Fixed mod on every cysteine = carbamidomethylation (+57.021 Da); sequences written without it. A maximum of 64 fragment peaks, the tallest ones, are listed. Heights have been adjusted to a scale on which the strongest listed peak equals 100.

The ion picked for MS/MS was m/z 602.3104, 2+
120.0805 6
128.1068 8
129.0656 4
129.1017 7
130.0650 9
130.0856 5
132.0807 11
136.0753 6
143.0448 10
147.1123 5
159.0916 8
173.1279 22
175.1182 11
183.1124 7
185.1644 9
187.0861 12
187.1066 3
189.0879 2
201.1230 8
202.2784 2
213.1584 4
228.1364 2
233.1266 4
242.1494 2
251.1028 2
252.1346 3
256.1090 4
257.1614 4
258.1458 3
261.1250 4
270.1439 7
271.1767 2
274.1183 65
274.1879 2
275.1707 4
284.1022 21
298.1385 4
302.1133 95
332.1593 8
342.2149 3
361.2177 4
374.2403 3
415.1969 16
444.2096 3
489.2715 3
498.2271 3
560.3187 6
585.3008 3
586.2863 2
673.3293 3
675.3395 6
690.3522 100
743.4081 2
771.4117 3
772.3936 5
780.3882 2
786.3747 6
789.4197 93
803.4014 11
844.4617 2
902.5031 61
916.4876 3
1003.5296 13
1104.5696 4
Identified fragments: 175.1182 y1 +R; 274.1879 y2 +V; 361.2177 y3 +S; 489.2715 y4 +Q; 690.3522 y6 +SN; 789.4197 y7 +V; 902.5031 y8 +L; 302.1133 b2 +DW; 415.1969 b3 +L; 257.1614 y2-NH3; 673.3293 y6-NH3; 771.4117 y7-H2O; 772.3936 y7-NH3; 284.1022 b2-H2O; 274.1183 a2; 185.1644 int(LV-CO); 187.1066 int(VS); 213.1584 int(LV); 159.0916 immonium W
Sequences that fit:
* DWLVSNQSVR 99%
Precursor error: +1.5 ppm
Share of listed intensity explained: 67%
Cleavages seen: 7 of 9
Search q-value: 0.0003
Protein match: Pleckstrin (PLEK, P08567)
Protein's organism: Homo sapiens
Specificity: one end was not made by the enzyme
Stretches of unproven order: D1-W2, S5-N6

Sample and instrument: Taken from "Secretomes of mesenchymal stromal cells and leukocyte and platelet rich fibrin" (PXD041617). Source species: Homo sapiens. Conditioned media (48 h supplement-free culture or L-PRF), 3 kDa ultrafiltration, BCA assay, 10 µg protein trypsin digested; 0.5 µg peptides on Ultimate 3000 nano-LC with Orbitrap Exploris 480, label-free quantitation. Sample details: material: L-PRF conditioned medium; extract: conditioned medium, 3 kDa ultrafiltration. Digest: trypsin. Fragmentation used: HCD.